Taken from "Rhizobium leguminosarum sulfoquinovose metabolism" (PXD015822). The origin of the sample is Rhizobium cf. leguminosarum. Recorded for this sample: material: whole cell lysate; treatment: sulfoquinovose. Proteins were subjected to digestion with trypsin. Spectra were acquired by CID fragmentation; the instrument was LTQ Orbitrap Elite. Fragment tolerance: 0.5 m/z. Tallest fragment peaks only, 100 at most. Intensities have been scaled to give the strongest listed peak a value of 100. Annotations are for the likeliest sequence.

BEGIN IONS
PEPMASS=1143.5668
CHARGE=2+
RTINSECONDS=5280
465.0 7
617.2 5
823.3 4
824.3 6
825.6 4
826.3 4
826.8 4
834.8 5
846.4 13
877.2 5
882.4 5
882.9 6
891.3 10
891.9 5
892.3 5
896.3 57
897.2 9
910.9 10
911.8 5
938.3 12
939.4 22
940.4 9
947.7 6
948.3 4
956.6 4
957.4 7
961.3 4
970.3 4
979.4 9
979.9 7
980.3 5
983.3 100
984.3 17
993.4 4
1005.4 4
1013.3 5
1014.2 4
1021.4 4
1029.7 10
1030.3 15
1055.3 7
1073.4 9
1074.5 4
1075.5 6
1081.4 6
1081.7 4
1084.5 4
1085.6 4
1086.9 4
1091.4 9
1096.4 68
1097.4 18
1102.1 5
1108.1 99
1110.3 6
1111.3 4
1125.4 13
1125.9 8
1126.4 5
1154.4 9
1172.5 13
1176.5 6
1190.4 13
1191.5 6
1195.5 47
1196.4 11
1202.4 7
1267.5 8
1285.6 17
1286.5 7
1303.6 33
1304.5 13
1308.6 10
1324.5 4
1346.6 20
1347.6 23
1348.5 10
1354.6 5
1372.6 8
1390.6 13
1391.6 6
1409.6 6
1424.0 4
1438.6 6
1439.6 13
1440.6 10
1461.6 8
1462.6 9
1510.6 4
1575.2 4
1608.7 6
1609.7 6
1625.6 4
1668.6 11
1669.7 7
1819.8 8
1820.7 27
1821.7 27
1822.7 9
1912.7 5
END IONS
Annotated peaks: 983.3 [y8]; 1096.4 [y9]; 896.3 [y7]; 1195.5 [y10]; 1303.6 [b13]; 1097.4 [y9 M+1]; 984.3 [y8 M+1]; 1285.6 [b13-H2O]; 1172.5 [b12-H2O]; 1390.6 [b14]; 1190.4 [b12]; 1304.5 [b13 M+1]; 1196.4 [y10 M+1]; 1308.6 [y11]; 1091.4 [b11]; 1073.4 [b11-H2O]; 897.2 [y7 M+1]; 1372.6 [b14-H2O]; 1609.7 [y14-NH3 M+1]; 1409.6 [y12]; 1191.5 [b12 M+1]; 1608.7 [y14-NH3]; 877.2 [b9]; 961.3 [b10-NH3]; 1510.6 [y13]; 1625.6 [y14]
Shortlist: {"SSALSSQDTTLVLSPNSEFFR": 0.90}
Formula: C99H156N26O36; Theoretical neutral mass: 2285.1176 Da; Intensity explained: 43%; Cleavages seen: 8 of 20; Order not shown by the fragments: S1-Q7, P15-R21